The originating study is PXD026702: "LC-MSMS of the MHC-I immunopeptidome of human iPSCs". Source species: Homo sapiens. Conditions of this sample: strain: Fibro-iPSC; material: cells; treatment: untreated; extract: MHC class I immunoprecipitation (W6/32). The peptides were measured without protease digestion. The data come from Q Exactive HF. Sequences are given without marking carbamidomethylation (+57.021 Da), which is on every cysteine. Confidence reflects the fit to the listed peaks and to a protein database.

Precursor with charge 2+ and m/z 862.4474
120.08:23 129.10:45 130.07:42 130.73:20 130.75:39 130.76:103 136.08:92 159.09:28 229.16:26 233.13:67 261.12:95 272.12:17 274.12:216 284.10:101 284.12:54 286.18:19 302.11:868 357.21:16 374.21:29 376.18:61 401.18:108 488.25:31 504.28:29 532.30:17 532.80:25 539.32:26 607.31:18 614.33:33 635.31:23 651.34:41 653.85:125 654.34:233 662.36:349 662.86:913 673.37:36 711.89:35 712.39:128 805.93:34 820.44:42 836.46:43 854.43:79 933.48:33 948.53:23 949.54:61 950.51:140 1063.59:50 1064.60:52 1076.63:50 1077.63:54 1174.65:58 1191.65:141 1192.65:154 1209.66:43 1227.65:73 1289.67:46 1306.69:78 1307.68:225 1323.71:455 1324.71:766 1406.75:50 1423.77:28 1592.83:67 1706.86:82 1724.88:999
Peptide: DWVPYINGKFKKDN - secure
Formula: C81H118N20O22 | Calculated monoisotopic mass: 1722.8730 Da | Precursor error: +4.2 ppm | Matched intensity: 38% | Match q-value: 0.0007 | Source protein: Cytochrome b-c1 complex subunit 10 (UQCR11, O14957) | Protein positions: 43-56 | Organism: Homo sapiens | Measured neutral mass: 1722.880 Da | Residues whose order the peaks leave open: D1-W2, P4-Y5, G8-K9, K12-N14
Annotated peaks: 302.11 b2, 1323.71 y11, 662.36 y11++, 274.12 a2, 950.51 y8, 653.85 y11-NH3++, 401.18 b3, 284.10 b2-H2O, 136.08 imm Y, 1306.69 y11-NH3, 376.18 y3, 1064.60 y9 iso1, 1063.59 y9, 836.46 y7, 651.34 y5, 673.37 int(PYINGK), 711.89 y12++, 933.48 y8-NH3, 488.25 int(PYIN), 374.21 int(PYI), 504.28 y4, 159.09 imm W, 120.08 imm F, 532.30 y9++